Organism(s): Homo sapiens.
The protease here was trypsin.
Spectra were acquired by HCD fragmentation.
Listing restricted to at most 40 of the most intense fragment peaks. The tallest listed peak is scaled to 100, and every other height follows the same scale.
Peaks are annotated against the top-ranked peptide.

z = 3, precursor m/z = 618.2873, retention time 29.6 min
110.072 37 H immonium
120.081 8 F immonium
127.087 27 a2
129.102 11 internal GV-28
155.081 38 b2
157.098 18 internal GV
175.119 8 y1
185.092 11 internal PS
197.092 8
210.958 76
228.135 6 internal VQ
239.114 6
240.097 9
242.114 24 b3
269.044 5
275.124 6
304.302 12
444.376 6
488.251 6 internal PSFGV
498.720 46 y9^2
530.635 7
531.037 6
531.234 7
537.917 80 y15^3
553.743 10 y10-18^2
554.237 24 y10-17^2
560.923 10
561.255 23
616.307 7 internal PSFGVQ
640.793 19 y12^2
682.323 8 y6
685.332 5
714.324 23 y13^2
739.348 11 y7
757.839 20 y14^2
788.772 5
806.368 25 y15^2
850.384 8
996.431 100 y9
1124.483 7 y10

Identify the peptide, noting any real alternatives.
GPSPSFGVQPC[+57.0215]GPHDSAR - 99%